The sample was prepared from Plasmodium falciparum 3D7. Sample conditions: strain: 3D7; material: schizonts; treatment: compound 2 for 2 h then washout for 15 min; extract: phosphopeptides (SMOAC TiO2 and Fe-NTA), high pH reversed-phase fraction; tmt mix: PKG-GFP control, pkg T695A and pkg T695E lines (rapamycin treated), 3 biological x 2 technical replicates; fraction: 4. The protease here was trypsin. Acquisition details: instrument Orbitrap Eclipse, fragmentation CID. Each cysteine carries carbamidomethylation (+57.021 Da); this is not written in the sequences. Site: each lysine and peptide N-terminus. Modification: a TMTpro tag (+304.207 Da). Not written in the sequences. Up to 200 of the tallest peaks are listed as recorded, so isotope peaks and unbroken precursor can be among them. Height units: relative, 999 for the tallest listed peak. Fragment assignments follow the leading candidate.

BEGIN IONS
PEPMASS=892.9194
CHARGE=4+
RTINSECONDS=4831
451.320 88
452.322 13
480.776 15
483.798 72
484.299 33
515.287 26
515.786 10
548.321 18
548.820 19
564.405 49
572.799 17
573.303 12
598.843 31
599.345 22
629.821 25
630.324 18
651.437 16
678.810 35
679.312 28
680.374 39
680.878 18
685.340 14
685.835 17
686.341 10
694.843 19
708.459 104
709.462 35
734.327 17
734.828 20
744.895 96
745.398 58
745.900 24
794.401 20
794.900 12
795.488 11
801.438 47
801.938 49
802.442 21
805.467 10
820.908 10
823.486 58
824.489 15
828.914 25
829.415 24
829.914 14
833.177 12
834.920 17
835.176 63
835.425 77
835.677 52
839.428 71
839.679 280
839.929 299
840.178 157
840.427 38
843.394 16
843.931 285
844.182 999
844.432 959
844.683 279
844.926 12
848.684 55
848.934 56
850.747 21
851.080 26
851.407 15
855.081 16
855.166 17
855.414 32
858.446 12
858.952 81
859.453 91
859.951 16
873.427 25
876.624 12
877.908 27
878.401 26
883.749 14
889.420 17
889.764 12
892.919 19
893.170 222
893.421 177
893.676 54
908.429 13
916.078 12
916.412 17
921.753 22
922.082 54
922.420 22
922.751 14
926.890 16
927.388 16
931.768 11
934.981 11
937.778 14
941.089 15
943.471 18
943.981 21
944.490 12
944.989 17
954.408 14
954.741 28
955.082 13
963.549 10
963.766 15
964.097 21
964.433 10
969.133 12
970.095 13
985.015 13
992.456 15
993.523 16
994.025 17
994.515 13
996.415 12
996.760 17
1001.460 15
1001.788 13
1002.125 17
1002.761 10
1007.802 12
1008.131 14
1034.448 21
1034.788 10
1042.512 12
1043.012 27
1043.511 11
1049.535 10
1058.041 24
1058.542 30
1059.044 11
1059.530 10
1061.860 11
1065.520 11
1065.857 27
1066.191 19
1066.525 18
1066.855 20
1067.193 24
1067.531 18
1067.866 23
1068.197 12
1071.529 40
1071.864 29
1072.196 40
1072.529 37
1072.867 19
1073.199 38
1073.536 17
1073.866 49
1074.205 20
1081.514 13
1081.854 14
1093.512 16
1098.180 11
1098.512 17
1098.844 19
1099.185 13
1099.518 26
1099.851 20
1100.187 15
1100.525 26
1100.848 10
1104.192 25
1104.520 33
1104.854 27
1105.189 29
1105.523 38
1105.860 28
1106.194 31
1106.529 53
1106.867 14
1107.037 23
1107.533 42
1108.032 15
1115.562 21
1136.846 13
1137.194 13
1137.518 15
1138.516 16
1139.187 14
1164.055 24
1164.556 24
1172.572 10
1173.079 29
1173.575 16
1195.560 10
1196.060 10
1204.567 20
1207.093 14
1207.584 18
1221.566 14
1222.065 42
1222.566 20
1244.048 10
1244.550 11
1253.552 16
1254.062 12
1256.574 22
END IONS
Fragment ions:
- 451.320: y1
- 452.322: y1 iso1
- 480.776: y6 2+
- 483.798: b3 2+
- 484.299: b3 2+ iso1
- 515.287: y7-H3PO4 2+
- 515.786: y7-H3PO4 2+ iso1
- 548.321: b4 2+
- 548.820: b4 2+ iso1
- 564.405: y2
- 572.799: y8-H3PO4 2+
- 573.303: y8-H3PO4 2+ iso1
- 598.843: b5 2+
- 599.345: b5 2+ iso1
- 629.821: y9-H3PO4 2+
- 630.324: y9-H3PO4 2+ iso1
- 651.437: y3
- 678.810: y9 2+
- 679.312: y9 2+ iso1
- 680.374: b6 2+
- 680.878: b6 2+ iso1
- 708.459: y4
- 709.462: y4 iso1
- 734.327: y10-H2O 2+
- 734.828: y10-H2O 2+ iso1
- 744.895: b7 2+
- 745.398: b7 2+ iso1
- 745.900: b7 2+ iso2
- 794.401: y12-H3PO4 2+
- 794.900: y12-H3PO4 2+ iso1
- 801.438: b8 2+
- 801.938: b8 2+ iso1
- 802.442: b8 2+ iso2
- 823.486: y5
- 824.489: y5 iso1
- 843.394: y12 2+
- 858.952: b9 2+
- 859.453: b9 2+ iso1
- 859.951: b9 2+ iso2
- 877.908: y13-H3PO4 2+
- 892.919: p 4+
- 926.890: y13 2+
- 927.388: y13 2+ iso1
- 954.408: b18 3+
- 954.741: b18 3+ iso1
- 955.082: b18 3+ iso2
- 993.523: b12-H3PO4 2+
- 994.025: b12-H3PO4 2+ iso1
- 1042.512: b12 2+
- 1043.012: b12 2+ iso1
- 1043.511: b12 2+ iso2
- 1058.041: b13-H3PO4 2+
- 1058.542: b13-H3PO4 2+ iso1
- 1059.044: b13-H3PO4 2+ iso2
- 1164.055: b14 2+
- 1164.556: b14 2+ iso1
- 1172.572: b15-H3PO4 2+
- 1221.566: b15 2+
Shortlist:
#1 NKDETYEIDS(ph)TVENDS(ph)HDGSLK (90%)
#2 NKDETYEIDST(ph)VENDS(ph)HDGSLK (5%)
PTMs: phosphorylation on S10 and phosphorylation on S16; Formula: C126[13C]21H235N31[15N]6O60P2; Calculated mass: 3567.6477 Da; Error: +0.2 ppm; Cleavages seen: 18 of 21; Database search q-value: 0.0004; Protein: Pre-mRNA-processing-splicing factor 8, putative (PF3D7_0405400, Q8I1X5); Position in protein: 842-863; Organism: Plasmodium falciparum; Precursor neutral mass: 3567.648 Da; Order not shown by the fragments: N1-D3, T11-V12